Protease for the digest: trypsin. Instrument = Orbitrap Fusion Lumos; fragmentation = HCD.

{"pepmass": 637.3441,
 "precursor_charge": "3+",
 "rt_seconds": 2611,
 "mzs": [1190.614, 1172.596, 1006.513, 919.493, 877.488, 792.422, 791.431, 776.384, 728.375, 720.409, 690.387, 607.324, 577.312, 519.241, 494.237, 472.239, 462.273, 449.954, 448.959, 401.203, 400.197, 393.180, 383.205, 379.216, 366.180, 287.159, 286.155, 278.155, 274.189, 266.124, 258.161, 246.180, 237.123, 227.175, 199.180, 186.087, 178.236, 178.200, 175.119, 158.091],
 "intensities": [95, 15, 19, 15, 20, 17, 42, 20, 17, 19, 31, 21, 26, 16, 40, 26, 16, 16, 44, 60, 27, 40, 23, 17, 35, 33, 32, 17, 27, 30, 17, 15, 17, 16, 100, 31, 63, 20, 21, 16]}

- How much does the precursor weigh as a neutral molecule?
  The value is 1909.010 Da, the product of (m/z − 1.00728) and 3.

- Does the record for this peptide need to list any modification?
  No, none to report.

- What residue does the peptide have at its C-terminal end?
  Lysine [K].

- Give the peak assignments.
  y2 +MK	278.155
y4 +AL	462.273
y5 +D	577.312
y6 +I	690.387
y7 +T	791.431
y8 +Q	919.493
y9 +S	1006.513
y11 +PS	1190.614
y13²⁺ +HQ	728.375
b2 +II	227.175
b6	720.409
y11-H2O	1172.596
y14-NH3²⁺	776.384
a2	199.180
int(DIH)	366.180
int(TIDA)	401.203
int(DIHQ)	494.237

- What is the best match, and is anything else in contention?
  IIDIHQPSSQTIDALMK (probable)

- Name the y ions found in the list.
  y2, y4, y5, y6, y7, y8, y9, y11 and y13.

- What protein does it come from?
  Small ribosomal subunit protein uS10c (rps10, Q1XDK2, Pyropia yezoensis), residues 76 to 92; number of other genes with the same peptide: 1.

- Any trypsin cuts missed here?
  Missed cleavages: none.